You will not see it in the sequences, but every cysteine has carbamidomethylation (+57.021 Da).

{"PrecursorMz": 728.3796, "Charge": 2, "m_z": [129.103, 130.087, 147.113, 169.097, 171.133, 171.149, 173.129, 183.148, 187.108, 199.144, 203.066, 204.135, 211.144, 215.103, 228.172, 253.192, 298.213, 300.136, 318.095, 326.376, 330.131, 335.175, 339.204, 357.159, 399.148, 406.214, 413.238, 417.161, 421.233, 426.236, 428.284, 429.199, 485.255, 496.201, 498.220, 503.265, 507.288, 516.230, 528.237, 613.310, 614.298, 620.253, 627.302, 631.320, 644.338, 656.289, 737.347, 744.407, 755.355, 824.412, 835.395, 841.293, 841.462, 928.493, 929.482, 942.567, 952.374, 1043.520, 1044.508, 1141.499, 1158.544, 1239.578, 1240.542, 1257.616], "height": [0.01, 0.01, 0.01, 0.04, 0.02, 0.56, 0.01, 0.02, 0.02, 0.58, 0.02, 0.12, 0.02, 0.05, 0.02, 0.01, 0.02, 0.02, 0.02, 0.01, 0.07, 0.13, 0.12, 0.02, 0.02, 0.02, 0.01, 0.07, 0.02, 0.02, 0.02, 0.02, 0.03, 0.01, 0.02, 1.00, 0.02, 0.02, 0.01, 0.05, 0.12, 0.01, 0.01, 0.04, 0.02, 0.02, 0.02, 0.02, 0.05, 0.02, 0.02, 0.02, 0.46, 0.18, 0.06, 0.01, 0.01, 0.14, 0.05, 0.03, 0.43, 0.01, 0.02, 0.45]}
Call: VVVDDSPLQPAMGK (99%)
Theoretical neutral mass: 1454.7439 Da
Share of listed intensity explained: 88%
Cleavages seen: 12 of 13
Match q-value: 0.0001
Precursor neutral mass: 1454.745 Da
Residues the ladder does not order: none
Peak identities: 147.113 (y1), 204.135 (y2), 335.175 (y3), 406.214 (y4), 503.265 (y5), 631.320 (y6), 744.407 (y7), 841.462 (y8), 421.233 (y8(2+)), 928.493 (y9), 1043.520 (y10), 1158.544 (y11), 1257.616 (y12), 199.144 (b2), 298.213 (b3), 413.238 (b4), 129.103 (y1-H2O), 130.087 (y1-NH3), 187.108 (y2-NH3), 614.298 (y6-NH3), 171.149 (a2), 169.097 (internal PA), 183.148 (internal PL-CO), 203.066 (internal DS), 211.144 (internal PL), 215.103 (internal VD), 300.136 (internal PAM), 318.095 (internal DDS), 330.131 (internal VDD), 339.204 (internal PLQ), 357.159 (internal PAMG), 417.161 (internal VDDS), 426.236 (internal SPLQ), 429.199 (internal VVDD)

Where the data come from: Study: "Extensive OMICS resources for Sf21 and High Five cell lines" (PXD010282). The study's record names Spodoptera frugiperda and Trichoplusia ni. Sample conditions: strain: High Five; material: cells; extract: tryptic peptides, high pH reversed-phase prefractionated; method: MaxQuant Andromeda peak list, HCD FTMS. The sample was digested using trypsin. Charge deconvolution was applied to those fragments whose charge was readable.